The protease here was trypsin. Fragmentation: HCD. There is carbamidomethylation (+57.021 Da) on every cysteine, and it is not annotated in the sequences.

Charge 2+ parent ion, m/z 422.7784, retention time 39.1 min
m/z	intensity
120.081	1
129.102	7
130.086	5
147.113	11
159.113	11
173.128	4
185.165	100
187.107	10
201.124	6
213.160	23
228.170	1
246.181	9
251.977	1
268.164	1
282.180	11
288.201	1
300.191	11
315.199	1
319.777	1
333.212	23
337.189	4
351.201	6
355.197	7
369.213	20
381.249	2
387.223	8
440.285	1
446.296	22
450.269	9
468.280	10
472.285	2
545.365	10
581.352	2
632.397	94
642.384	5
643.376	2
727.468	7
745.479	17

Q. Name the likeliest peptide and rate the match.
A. VLSVISVK
Probability: 0.99
Runners-up: none found

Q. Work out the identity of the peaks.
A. 129.102 [y1-H2O]; 130.086 [y1-NH3]; 147.113 [y1]; 159.113 [int SV-CO]; 173.128 [int LS-CO]; 185.165 [a2]; 187.107 [int SV]; 201.124 [int LS]; 213.160 [b2]; 228.170 [y2-H2O]; 246.181 [y2]; 282.180 [b3-H2O]; 300.191 [b3]; 315.199 [y3-H2O]; 333.212 [y3]; 381.249 [b4-H2O]; 387.223 [int SVIS]; 446.296 [y4]; 545.365 [y5]; 632.397 [y6]; 727.468 [y7-H2O]; 745.479 [y7]